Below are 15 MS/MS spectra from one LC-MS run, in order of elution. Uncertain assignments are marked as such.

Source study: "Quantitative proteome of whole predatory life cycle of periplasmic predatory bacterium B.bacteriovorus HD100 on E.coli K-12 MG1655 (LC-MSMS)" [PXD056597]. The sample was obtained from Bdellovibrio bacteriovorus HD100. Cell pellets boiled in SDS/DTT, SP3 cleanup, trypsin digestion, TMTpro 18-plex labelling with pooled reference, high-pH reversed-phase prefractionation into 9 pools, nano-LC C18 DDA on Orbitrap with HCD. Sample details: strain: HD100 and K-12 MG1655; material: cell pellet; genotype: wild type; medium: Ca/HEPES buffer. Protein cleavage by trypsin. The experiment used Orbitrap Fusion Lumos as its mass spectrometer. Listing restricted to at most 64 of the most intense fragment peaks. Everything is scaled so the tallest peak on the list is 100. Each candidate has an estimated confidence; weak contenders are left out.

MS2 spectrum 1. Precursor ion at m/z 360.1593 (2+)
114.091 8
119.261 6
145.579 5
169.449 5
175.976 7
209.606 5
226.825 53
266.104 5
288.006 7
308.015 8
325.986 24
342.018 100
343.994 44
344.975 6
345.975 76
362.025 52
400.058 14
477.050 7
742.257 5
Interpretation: none found

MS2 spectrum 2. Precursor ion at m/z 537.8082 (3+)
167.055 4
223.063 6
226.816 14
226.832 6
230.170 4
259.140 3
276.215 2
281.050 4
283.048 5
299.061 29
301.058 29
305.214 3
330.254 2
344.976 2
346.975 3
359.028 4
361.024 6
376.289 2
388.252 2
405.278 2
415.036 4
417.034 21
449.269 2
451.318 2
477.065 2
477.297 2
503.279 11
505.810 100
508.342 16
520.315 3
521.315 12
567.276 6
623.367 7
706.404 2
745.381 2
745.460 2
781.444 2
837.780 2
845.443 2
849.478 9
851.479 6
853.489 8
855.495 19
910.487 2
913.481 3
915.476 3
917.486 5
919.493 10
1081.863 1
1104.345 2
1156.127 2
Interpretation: none found

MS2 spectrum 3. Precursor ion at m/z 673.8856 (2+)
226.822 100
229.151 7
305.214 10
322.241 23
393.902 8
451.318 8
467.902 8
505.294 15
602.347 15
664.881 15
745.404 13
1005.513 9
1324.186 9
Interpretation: no confident match

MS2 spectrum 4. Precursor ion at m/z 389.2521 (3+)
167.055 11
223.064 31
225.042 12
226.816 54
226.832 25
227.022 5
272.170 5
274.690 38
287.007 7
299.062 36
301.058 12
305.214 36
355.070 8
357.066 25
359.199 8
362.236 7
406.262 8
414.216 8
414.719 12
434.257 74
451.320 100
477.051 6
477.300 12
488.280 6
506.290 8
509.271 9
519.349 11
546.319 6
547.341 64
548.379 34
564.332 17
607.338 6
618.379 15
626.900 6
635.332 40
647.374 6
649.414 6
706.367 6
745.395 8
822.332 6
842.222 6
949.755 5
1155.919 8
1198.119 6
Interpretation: unidentified

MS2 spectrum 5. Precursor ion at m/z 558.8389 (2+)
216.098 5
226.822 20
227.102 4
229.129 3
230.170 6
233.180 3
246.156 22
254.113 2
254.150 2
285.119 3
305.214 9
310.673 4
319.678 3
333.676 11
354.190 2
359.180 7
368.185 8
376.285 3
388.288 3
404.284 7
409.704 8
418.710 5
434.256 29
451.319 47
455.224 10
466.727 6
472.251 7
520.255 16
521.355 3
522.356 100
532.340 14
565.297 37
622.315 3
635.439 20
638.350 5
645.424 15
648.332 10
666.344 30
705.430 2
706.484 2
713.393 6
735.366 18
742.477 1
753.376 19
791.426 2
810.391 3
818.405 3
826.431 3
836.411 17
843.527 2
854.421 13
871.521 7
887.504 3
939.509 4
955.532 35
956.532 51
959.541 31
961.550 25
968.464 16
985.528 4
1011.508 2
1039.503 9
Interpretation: (tmtpro)-VQLPEAR
How sure: weak, 60%
Alternative assignments: something else (weak, 40%)
Fragment annotation:
ion	m/z
y2-NH3	229.129
y2	246.156
tag ion	305.214
a1	376.285
b1	404.284
y4-NH3	455.224
y4	472.251
b2	532.340
b3	645.424
y6	713.393
b4	742.477
a5	843.527
b5	871.521

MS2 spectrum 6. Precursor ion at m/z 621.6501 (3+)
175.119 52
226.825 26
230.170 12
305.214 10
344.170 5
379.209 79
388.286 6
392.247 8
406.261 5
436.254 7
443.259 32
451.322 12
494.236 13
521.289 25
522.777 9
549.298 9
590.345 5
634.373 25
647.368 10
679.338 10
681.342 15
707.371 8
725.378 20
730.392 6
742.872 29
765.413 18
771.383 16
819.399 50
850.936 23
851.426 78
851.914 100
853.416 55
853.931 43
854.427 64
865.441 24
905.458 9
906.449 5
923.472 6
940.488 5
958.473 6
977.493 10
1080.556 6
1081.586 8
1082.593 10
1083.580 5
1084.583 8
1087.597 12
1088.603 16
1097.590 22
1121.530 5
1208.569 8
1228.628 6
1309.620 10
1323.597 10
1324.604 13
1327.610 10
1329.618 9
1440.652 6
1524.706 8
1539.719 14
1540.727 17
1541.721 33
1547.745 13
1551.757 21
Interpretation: (tmtpro)-TMTSYRPVEDGFR
How sure: strong, 95%
Alternative assignments: none found
Cleavages seen: 7 of 12
Source protein: Probable hydrolytic enzyme (Bd0873, Q6MPI1)
Protein positions: 182-194
Residues the ladder does not order: M2-S4, Y5-R6, P7-E9
Fragment annotation:
ion	m/z
y1	175.119
tag ion	305.214
y3	379.209
b1	406.261
y4	494.236
b6²⁺	522.777
b4-H2O	707.371
b4	725.378
b10²⁺	742.872
b11²⁺	771.383
y7	819.399
y8-NH3	958.473
y9-NH3	1121.530
y10-NH3	1208.569
y11-NH3	1309.620
y12-NH3	1440.652

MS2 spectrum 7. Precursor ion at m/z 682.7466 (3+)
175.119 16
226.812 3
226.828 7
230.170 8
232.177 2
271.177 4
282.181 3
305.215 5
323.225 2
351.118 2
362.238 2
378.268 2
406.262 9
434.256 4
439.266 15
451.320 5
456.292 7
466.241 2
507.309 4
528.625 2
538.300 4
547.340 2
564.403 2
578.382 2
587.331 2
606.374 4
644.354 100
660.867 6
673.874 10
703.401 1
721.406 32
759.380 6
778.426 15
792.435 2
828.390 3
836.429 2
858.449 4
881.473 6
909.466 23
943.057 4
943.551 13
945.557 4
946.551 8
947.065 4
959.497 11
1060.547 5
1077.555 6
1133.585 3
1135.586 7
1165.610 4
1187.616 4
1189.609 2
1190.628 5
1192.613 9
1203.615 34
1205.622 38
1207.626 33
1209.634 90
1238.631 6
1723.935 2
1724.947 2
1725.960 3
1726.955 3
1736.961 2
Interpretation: (tmtpro)-EISSDK(tmtpro)DVLK(tmtpro)
How sure: moderate, 80%
Alternative assignments: something else (very weak, 20%)
Fragment annotation:
ion	m/z
tag ion	305.215
a1	406.262
b1	434.256
y1	451.320
b2	547.340
y2	564.403
a3	606.374
b4-H2O	703.401
b4	721.406
b5	836.429

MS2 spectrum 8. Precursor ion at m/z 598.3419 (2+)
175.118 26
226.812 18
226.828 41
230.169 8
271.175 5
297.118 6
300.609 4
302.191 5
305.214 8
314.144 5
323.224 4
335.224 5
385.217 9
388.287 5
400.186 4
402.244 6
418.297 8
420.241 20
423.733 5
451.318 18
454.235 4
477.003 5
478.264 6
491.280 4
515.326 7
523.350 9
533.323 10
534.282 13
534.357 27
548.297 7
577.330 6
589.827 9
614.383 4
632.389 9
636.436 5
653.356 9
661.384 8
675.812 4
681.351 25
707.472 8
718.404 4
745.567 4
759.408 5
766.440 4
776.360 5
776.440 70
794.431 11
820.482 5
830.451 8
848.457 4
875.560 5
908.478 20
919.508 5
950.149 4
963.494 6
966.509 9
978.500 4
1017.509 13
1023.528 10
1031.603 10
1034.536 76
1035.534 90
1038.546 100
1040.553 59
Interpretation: (tmtpro)-DNFIGGIR
How sure: strong, 90%
Alternative assignments: none found
Cleavages seen: 6 of 7
Source protein: CDP-diacylglycerol--glycerol-3-phosphate 3-phosphatidyltransferase (pgsA, Q6MLT8)
Protein positions: 105-112
Residues the ladder does not order: none
Fragment annotation:
ion	m/z
y1	175.118
y2-NH3	271.175
tag ion	305.214
y4-NH3	385.217
y4	402.244
b1	420.241
y5	515.326
b2	534.282
precursor-NH3²⁺	589.827
a3	653.356
b3	681.351
y7-NH3	759.408
a4	766.440
y7	776.440
b4	794.431
b6	908.478

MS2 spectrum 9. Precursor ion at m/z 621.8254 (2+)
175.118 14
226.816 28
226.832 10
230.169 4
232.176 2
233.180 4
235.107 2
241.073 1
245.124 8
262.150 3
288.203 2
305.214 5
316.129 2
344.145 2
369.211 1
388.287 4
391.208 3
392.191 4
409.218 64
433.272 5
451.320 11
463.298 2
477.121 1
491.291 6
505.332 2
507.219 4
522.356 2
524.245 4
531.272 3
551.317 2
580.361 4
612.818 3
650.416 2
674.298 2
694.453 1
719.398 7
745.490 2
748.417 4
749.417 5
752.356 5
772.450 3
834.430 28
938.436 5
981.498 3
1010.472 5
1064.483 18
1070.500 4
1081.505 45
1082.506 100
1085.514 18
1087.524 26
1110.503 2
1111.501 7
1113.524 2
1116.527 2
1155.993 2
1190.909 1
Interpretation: unassigned

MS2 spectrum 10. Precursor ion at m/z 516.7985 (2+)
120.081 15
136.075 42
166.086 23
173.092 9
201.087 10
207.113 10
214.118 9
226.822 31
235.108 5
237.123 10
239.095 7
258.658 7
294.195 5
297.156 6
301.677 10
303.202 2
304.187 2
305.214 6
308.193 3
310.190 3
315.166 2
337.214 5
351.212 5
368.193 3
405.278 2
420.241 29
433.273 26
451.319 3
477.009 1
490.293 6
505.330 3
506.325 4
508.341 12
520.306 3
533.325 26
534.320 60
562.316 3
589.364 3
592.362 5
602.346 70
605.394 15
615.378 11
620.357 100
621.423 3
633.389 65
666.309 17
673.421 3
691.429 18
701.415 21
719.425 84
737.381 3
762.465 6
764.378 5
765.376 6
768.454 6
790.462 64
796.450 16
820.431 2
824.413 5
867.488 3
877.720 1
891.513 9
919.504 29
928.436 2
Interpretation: no confident match

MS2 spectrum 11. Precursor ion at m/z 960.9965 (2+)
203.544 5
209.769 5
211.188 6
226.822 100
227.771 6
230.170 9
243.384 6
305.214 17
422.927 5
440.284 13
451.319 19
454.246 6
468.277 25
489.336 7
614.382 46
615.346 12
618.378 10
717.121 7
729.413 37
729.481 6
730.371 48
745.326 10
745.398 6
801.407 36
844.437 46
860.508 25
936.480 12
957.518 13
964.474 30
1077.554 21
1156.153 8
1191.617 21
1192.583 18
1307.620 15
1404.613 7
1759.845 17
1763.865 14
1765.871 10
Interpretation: unidentified

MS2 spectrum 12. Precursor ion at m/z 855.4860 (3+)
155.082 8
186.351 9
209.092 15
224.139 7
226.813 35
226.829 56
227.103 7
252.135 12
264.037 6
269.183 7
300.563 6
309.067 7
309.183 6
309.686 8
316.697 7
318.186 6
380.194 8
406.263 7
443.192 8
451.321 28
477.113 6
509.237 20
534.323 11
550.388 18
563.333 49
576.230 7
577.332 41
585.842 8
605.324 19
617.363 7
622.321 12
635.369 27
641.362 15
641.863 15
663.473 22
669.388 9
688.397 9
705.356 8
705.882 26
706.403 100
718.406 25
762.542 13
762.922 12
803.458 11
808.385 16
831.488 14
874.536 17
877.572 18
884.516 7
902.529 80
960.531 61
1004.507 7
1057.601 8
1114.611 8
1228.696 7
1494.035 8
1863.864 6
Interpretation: no reliable match

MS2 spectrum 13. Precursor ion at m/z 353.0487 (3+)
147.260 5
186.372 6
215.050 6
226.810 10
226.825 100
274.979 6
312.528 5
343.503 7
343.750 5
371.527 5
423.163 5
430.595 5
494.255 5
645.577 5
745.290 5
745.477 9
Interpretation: no reliable match

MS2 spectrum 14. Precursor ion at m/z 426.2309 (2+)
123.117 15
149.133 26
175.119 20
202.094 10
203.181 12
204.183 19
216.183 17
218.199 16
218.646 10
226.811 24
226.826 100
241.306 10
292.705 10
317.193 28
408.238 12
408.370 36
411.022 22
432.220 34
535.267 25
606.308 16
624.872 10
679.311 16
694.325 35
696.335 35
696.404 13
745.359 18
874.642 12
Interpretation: unknown

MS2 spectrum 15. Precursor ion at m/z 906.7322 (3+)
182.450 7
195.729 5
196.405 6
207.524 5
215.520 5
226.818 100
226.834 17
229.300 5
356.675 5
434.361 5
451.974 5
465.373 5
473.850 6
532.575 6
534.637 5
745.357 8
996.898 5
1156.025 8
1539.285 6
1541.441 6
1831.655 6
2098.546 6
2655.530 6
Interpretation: unknown